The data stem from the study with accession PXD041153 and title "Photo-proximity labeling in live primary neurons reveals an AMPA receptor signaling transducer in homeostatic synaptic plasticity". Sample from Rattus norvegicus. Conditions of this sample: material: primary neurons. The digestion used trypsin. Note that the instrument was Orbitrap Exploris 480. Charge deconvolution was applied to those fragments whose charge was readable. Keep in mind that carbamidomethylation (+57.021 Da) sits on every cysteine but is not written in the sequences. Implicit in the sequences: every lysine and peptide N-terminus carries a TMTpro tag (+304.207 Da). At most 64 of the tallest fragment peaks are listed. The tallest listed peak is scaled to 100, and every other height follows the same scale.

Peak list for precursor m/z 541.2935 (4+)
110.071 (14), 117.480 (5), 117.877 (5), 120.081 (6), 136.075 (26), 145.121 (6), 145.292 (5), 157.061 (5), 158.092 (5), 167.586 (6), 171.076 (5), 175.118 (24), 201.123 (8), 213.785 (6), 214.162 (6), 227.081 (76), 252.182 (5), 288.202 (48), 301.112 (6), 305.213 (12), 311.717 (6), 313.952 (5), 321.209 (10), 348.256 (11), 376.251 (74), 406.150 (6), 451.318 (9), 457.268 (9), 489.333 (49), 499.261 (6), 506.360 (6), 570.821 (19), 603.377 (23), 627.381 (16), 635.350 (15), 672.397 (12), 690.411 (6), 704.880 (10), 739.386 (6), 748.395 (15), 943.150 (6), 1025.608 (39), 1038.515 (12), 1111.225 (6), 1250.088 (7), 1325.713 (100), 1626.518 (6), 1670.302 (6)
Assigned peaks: 175.118 is y1 +R; 288.202 is y2 +L; 627.381 is y5 +PLE; 1025.608 is y8 +LER; 570.821 is y9^2 +D; 1325.713 is y11 +GQ; 376.251 is b1 +A; 489.333 is b2 +L; 603.377 is b3 +N; 690.411 is b4 +S; 158.092 is y1-NH3; 672.397 is b4-H2O; 348.256 is a1; 301.112 is internal GQD; 305.213 is intact tag
Assignment: ALNSM[Oxidation]GQDLERPLELR 0.99
Mods: oxidation on M5
Theoretical neutral mass: 2161.1486 Da
Precursor mass error: -1.7 ppm
Cleavages seen: 10 of 15
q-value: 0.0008
From protein: Desmoglein-1 (DSG1, Q02413)
Residues: 129-144
Residues whose order the peaks leave open: G6-Q7, L9-R11, P12-E14